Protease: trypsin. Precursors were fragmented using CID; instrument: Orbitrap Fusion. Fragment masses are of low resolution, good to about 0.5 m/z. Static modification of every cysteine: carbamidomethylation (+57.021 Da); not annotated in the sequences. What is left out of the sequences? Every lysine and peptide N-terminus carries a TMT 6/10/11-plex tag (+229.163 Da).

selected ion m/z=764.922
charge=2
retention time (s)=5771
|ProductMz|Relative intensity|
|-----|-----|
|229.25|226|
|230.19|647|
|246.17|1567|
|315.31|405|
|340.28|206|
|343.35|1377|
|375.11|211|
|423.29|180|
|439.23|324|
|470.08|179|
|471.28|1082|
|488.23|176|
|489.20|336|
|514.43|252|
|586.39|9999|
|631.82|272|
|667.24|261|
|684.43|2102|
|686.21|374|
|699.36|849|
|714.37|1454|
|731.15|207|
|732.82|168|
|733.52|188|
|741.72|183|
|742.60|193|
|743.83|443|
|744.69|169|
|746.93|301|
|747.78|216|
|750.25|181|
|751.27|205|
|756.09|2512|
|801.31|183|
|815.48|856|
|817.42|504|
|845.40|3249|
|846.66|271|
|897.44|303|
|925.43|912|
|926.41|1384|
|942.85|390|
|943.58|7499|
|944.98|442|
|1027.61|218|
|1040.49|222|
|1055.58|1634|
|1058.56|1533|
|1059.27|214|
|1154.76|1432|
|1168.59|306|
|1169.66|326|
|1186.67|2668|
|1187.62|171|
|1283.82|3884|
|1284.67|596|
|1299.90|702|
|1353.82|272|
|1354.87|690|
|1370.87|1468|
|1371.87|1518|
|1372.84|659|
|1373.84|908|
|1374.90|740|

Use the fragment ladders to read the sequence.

The precursor appears at m/z 764.922 with charge 2+; its neutral mass is 1527.829 Da.

y-ion ladder, read starting at the C-terminus, from H2O plus a proton (19.018):
y2 246.17: +227.15 = maybe A + R, or L/I + N, or Q + V; order not shown
y3 375.11: +128.94 = E
y 684.43: +309.32 = a gap (residues unknown)
y 815.48: +131.05 = M
y 943.58: +128.10 = Q
y 1058.56: +114.98 = D
y 1186.67: +128.11 = Q
What is left from the last y ion to MH+: 342.17 = L/I with the terminal +229.16

Stepping through the b ions from the N-terminus, beginning from a proton (1.007):
b1 343.35: +342.34 = L/I with the terminal +229.16
b2 471.28: +127.93 = Q
b3 586.39: +115.11 = D
b4 714.37: +127.98 = Q
b5 845.40: +131.03 = M
b7 1055.58: +210.18 = maybe L/I + P; order not shown
b8 1154.76: +99.18 = V
b9 1283.82: +129.06 = E
b10 1354.87: +71.05 = A
From the last b ion up to MH+ less water: 155.96 = R

These singly charged ions give only part of the sequence: LQDQM{210.18}VEAR. L is written for L/I.

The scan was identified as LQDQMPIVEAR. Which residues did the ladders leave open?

210.18 = PI (calculated 210.137)
Total: 1527.828 Da calculated, 1527.829 Da from the precursor.

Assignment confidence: 0.99
Annotation:
* 246.17 = y2
* 375.11 = y3
* 684.43 = y6
* 815.48 = y7
* 943.58 = y8
* 1058.56 = y9
* 1186.67 = y10
* 343.35 = b1
* 471.28 = b2
* 586.39 = b3
* 714.37 = b4
* 845.40 = b5
* 1055.58 = b7
* 1154.76 = b8
* 1283.82 = b9
* 1354.87 = b10
* 229.25 = y2-NH3
* 926.41 = y8-NH3
* 1040.49 = y9-H2O
* 1168.59 = y10-H2O
* 1169.66 = y10-NH3
* 315.31 = a1
* 817.42 = a5
* 1027.61 = a7
* 925.43 = b6-NH3 or y8-H2O
* 756.09 = precursor-H2O++
* 1187.62 = y10 13C
* 1284.67 = b9 13C